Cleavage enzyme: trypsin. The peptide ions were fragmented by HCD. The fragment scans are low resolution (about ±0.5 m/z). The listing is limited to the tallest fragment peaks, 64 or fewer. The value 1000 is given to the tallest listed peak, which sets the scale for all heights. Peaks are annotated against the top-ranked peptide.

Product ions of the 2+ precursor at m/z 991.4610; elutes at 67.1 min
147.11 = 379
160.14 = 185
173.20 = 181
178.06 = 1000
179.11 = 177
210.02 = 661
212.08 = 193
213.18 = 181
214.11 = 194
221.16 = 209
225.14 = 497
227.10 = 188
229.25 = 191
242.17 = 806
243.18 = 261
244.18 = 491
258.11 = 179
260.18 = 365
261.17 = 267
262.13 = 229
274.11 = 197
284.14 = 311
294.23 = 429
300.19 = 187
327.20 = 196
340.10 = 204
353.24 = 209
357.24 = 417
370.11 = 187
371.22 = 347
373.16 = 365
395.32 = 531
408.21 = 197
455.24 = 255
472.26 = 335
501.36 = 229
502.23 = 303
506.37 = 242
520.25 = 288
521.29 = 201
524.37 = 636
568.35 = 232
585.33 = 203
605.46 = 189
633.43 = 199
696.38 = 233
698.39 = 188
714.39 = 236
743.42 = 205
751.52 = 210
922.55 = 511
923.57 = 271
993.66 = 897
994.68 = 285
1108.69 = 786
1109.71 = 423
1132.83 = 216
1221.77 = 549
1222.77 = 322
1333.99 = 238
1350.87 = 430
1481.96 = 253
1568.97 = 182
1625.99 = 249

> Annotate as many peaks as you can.
ion	m/z
y1	147.11
a2	214.11
b2-NH3	225.14
b2	242.17
y2	294.23
b3-NH3	340.10
b3	357.24
y3	395.32
b5	501.36
y4-H2O	506.37
y4	524.37
b7-H2O	743.42
y6	751.52
y8	922.55
y8 iso1	923.57
y9	993.66
y9 iso1	994.68
y10	1108.69
y10 iso1	1109.71
y11	1221.77
y11 iso1	1222.77
y12	1350.87
y13	1481.96
y14	1568.97
y15	1625.99

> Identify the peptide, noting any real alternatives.
LQDGSMEIDAGNNLETFK
Reliability: 0.99

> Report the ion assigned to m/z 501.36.
That peak, m/z 501.36, is b5: the first 5 residues (LQDGS), charge 1+.